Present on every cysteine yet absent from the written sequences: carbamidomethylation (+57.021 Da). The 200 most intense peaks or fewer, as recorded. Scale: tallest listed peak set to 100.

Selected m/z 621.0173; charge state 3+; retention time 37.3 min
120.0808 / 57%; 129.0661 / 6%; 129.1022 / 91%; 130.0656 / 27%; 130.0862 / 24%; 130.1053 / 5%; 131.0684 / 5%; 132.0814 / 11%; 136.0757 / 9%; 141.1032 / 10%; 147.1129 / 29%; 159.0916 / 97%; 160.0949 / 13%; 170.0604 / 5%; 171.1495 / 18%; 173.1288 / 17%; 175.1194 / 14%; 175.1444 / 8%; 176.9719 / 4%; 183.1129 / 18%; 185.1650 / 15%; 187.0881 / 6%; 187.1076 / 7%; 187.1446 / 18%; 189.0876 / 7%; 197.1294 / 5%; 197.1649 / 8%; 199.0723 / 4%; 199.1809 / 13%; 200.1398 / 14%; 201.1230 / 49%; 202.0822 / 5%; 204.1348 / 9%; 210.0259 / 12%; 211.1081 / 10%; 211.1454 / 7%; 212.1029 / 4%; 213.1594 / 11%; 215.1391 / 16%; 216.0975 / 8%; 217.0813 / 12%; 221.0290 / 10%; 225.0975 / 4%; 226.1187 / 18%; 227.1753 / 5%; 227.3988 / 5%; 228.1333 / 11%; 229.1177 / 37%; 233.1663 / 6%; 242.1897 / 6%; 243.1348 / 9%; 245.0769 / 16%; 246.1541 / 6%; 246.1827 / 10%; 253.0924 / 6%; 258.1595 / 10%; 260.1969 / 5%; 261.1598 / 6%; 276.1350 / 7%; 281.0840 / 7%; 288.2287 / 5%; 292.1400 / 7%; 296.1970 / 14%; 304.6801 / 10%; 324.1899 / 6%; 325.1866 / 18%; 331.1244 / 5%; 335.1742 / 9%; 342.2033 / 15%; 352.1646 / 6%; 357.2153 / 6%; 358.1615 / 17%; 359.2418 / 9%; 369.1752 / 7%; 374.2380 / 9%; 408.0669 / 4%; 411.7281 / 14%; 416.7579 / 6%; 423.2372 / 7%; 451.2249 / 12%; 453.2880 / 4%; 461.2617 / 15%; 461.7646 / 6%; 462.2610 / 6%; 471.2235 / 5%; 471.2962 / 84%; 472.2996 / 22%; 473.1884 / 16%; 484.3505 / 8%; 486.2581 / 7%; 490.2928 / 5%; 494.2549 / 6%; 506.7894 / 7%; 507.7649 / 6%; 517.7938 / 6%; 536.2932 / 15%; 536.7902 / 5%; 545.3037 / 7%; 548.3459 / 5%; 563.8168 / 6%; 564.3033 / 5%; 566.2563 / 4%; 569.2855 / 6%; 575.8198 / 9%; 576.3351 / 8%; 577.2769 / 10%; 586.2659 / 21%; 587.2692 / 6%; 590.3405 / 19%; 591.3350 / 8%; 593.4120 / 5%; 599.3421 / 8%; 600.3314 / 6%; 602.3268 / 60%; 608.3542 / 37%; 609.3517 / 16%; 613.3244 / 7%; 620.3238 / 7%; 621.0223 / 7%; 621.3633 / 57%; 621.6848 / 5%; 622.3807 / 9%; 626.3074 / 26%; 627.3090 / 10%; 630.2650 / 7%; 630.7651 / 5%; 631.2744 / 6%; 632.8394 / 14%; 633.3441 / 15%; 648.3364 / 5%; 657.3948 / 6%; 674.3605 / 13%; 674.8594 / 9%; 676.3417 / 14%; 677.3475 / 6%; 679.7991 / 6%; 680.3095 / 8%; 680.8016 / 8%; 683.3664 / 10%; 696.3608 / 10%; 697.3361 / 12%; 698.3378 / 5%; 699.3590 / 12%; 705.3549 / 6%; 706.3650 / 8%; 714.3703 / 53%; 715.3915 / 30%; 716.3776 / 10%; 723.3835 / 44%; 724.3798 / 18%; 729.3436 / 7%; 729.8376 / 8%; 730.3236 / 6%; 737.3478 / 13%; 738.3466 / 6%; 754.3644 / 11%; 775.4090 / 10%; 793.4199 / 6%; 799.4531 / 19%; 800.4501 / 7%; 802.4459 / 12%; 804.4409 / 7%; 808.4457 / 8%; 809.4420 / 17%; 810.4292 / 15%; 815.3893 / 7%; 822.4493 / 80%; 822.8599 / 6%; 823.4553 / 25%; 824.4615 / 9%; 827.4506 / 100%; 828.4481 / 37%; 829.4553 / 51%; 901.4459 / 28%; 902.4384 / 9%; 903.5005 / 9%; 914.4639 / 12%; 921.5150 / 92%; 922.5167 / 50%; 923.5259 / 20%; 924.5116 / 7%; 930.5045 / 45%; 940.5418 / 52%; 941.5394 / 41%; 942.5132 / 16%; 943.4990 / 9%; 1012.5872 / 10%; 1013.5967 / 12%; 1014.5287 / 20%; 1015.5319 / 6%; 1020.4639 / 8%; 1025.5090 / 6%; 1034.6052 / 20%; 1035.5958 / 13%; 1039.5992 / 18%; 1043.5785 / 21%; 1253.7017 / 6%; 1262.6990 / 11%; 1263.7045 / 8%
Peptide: KLDELDLIVVDHPQVK
Confidence: high, 99%
Mods: none | Formula: C84H141N21O26 | Monoisotopic mass: 1860.0357 Da | Error: -3.0 ppm | Cleavages seen: 14 of 15 | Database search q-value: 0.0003 | Taxon: Escherichia coli
Assignments: y1-H2O at 129.1022; y1-NH3 at 130.0862; y1-H2O 13C at 130.1053; y1 at 147.1129; b2 at 242.1897; y2 at 246.1827; y5++ at 304.6801; int(PQV) at 325.1866; int(LDL) at 342.2033; int(VDH) at 352.1646; b3 at 357.2153; int(LDE) at 358.1615; y3 at 374.2380; y7++ at 411.7281; y8++ at 461.2617; y8++ 13C at 461.7646; y4 at 471.2962; y4 13C at 472.2996; int(DELD) at 473.1884; b4 at 486.2581; y5-NH3 at 591.3350; b5 at 599.3421; y5 at 608.3542; prec+++ at 621.0223; b6-H2O at 696.3608; b6-NH3 at 697.3361; b6-NH3 13C at 698.3378; y6-NH3 at 706.3650; b6 at 714.3703; y6 at 723.3835; a7 at 799.4531; a7 13C at 800.4501; y7-H2O at 804.4409; b14++ at 808.4457; b7-H2O at 809.4420; y14++ at 810.4292; y7 at 822.4493; y7 13C at 823.4553; y7 13C2 at 824.4615; b7 at 827.4506; b7 13C at 828.4481; y8-H2O at 903.5005; y8 at 921.5150; y8 13C at 922.5167; y8 13C2 at 923.5259; b8 at 940.5418; b8 13C at 941.5394; y9 at 1034.6052; b9 at 1039.5992; b11 at 1253.7017; y11 at 1262.6990; y11 13C at 1263.7045

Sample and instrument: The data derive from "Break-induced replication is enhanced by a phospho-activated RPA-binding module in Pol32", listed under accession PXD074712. Organisms in this study: Escherichia coli and Saccharomyces cerevisiae. Proteins were proteolysed with trypsin. Acquired on Orbitrap Exploris 480 with HCD.